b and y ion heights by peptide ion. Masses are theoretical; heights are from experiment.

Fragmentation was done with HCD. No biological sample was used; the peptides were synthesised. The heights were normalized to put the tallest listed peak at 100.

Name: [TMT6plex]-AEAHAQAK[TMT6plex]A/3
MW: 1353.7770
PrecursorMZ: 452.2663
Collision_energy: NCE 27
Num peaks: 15
319.677 100 b4++
355.195 42 b5++
359.226 8 y5++
419.224 53 b6++
427.756 8 y6++
430.250 38 b2
447.313 28 y2
454.743 14 b7++
463.274 18 y7++
501.287 38 b3
518.350 57 y3
638.346 18 b4
646.409 41 y4
709.383 8 b5
717.446 30 y5

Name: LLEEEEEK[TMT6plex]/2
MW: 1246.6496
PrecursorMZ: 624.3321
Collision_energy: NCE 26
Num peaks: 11
227.175 66 b2
356.218 40 b3
376.276 100 y1
485.261 26 b4
505.318 92 y2
511.248 31 y6++
567.790 15 y7++
634.361 83 y3
763.404 67 y4
892.446 70 y5
1021.489 92 y6

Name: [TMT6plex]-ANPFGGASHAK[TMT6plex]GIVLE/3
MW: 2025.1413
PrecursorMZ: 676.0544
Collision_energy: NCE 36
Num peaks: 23
148.060 15 y1
261.145 24 y2
301.207 21 b1
415.250 100 b2
534.775 58 b9++
548.340 18 y8++
570.293 36 b10++
591.856 3 y9++
627.374 30 y10++
659.371 18 b4
684.396 3 y12++
716.393 9 b5
748.922 6 b11++
773.414 30 b6
777.433 12 b12++
806.456 9 y14++
833.975 12 b13++
844.451 30 b7
883.509 6 b14++
887.576 18 y6
931.484 45 b8
958.613 21 y7
1095.672 6 y8

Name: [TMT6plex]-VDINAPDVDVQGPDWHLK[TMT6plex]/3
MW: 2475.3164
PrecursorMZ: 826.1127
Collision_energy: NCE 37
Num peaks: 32
313.713 32 y3++
329.239 16 b1
376.276 85 y1
406.753 19 y4++
444.266 59 b2
464.266 3 y5++
489.360 100 y2
512.792 16 y6++
541.303 29 y7++
557.350 26 b3
605.333 2 y8++
626.419 58 y3
654.867 6 y9++
671.393 64 b4
712.380 2 y10++
742.430 95 b5
812.498 26 y4
839.482 1 b6
867.954 2 y13++
927.525 5 y5
954.509 29 b7
994.489 1 b16++
1024.578 12 y6
1053.578 6 b8
1081.599 22 y7
1168.605 33 b9
1209.658 1 y8
1267.673 6 b10
1308.726 1 y9
1395.732 3 b11
1423.753 2 y10
1452.753 2 b12

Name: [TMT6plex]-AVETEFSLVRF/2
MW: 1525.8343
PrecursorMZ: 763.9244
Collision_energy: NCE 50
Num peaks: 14
166.086 4 y1
301.207 100 b1
322.187 10 y2
400.276 45 b2
421.256 5 y3
529.318 53 b3
534.340 3 y4
621.372 16 y5
630.366 38 b4
759.409 67 b5
768.440 6 y6
906.477 16 b6
993.509 6 b7
998.531 2 y8

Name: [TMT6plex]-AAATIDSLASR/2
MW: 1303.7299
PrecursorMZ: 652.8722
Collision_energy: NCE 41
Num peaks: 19
175.119 48 y1
262.151 9 y2
301.207 39 b1
333.188 8 y3
372.244 31 b2
443.282 30 b3
446.272 6 y4
533.304 100 y5
544.329 47 b4
648.331 7 y6
657.413 11 b5
761.415 5 y7
772.440 41 b6
859.472 25 b7
862.463 5 y8
933.500 7 y9
972.556 3 b8
1004.537 11 y10
1043.593 2 b9

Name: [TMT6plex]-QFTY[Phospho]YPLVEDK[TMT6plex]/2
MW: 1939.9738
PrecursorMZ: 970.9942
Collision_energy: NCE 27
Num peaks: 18
358.229 57 b1
376.276 100 y1
491.303 27 y2
505.297 32 b2
606.345 17 b3
620.345 26 y3
719.414 28 y4
849.375 23 b4
929.551 59 y6
1012.438 43 b5
1092.614 21 y7
1222.575 13 b7
1321.643 14 b8
1335.644 9 y8
1436.691 21 y9
1450.686 12 b9
1565.713 35 b10
1583.760 24 y10

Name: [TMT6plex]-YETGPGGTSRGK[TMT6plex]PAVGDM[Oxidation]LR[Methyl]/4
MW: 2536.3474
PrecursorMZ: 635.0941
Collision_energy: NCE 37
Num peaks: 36
189.135 32 y1
302.219 6 y2
393.234 11 b1
444.734 2 y8++
449.254 16 y3
486.952 2 y11+++
515.963 3 y12+++
522.276 16 b2
550.639 8 b12+++
587.659 2 y15+++
606.669 7 b14+++
618.315 32 b10++
621.302 4 y5
623.324 9 b3
639.018 4 y17+++
639.691 6 b15+++
646.825 4 b11++
651.874 29 y10++
658.698 3 b16+++
672.700 6 y18+++
680.345 28 b4
697.041 100 b17+++
715.714 5 y19+++
720.371 2 y6
746.053 11 b18+++
777.398 2 b5
783.747 9 b19+++
823.964 2 y13++
834.419 3 b6
880.986 1 y15++
888.461 4 y8
891.441 12 b7
929.512 2 y16++
992.489 4 b8
1045.058 5 b17++
1079.521 5 b9

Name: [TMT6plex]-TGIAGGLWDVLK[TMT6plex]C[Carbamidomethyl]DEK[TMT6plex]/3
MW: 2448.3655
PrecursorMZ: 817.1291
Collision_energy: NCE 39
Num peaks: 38
331.218 42 b1
376.276 70 y1
388.239 85 b2
501.323 84 b3
505.318 99 y2
569.321 18 y5++
572.361 49 b4
620.345 21 y3
625.863 15 y6++
629.382 29 b5
675.397 50 y7++
686.403 77 b6
732.910 9 y8++
780.376 60 y4
799.488 66 b7
825.950 10 y9++
835.506 10 b12++
882.492 2 y10++
911.003 5 y11++
915.521 3 b13++
939.513 11 y12++
973.034 20 b14++
975.032 12 y13++
985.567 16 b8
1031.574 3 y14++
1037.556 5 b15++
1060.085 7 y15++
1100.594 100 b9
1137.634 34 y5
1199.662 22 b10
1250.718 18 y6
1312.746 16 b11
1349.786 10 y7
1464.813 12 y8
1650.893 6 y9
1820.998 2 y11
1878.020 2 y12
1949.057 2 y13

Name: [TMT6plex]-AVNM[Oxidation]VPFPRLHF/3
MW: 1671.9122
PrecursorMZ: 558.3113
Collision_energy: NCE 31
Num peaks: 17
166.086 5 y1
301.207 2 b1
303.145 4 y2
335.195 2 y5++
400.276 9 b2
457.256 21 y7++
506.790 1 y8++
514.319 76 b3
629.352 5 b9++
661.354 59 b4
669.383 26 y5
685.894 9 b10++
754.424 8 b11++
760.422 14 b5
816.452 7 y6
913.504 100 y7
1012.573 2 y8

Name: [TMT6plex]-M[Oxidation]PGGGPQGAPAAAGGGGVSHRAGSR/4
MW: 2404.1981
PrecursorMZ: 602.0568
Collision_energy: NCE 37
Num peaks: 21
175.119 5 y1
377.206 9 b1
390.210 2 y4
469.911 9 y16+++
492.260 1 y10++
520.771 3 y11++
531.280 2 b3
549.282 19 y12++
584.800 20 y13++
588.301 7 b4
620.319 30 y14++
645.323 40 b5
655.837 20 y15++
696.352 3 b22+++
704.364 100 y16++
739.882 4 y17++
768.393 14 y18++
832.422 1 y19++
870.434 2 b7
927.456 4 b8
998.493 9 b9

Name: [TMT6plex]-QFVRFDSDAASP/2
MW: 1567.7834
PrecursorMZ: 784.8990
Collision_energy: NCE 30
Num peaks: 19
116.071 21 y1
203.103 23 y2
358.229 6 b1
505.297 3 b2
511.785 34 b6++
555.301 2 b7++
604.366 3 b3
612.814 70 b8++
648.333 22 b9++
683.851 49 b10++
727.367 100 b11++
760.467 1 b4
965.432 1 y9
1022.562 2 b6
1211.569 3 y11
1224.621 5 b8
1295.658 3 b9
1366.695 8 b10
1453.727 5 b11